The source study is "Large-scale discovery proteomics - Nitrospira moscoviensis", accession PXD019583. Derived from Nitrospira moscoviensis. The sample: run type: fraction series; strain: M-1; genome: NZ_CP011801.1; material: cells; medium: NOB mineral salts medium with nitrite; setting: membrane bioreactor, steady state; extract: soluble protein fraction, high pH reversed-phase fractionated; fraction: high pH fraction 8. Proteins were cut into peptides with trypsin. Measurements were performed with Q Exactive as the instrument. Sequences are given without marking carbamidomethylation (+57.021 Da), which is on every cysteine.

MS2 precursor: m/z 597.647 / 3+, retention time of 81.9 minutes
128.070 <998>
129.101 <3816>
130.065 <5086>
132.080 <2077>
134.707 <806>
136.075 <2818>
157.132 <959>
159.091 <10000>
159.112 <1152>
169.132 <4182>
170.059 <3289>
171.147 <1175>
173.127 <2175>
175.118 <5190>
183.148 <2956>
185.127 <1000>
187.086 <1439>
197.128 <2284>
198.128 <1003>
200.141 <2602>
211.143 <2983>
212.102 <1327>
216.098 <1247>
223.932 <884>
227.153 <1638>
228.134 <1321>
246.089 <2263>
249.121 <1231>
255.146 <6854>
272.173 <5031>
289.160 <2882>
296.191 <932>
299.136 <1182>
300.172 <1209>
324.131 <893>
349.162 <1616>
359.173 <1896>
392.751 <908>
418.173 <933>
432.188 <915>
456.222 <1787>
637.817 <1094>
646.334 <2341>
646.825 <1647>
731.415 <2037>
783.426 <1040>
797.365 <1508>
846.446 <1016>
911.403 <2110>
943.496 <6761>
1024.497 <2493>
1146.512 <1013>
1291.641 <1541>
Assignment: WLSIPNHPDWSVAIR [90%]
Monoisotopic mass: 1789.9264 Da
Bond coverage: 6 of 14
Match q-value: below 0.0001
Protein: Putative long-chain fatty acid outer membrane transporter (NITMOv2_1031, A0A0K2GA58)
Protein's organism: Nitrospira moscoviensis
Measured neutral mass: 1789.919 Da
Annotated peaks: 159.09 = immonium W, 175.12 = y1, 272.17 = a2, 300.17 = b2, 349.16 = internal PNH, 637.82 = y11-17^2, 646.33 = y11^2, 731.42 = y6, 846.45 = y7, 943.50 = y8, 1291.64 = y11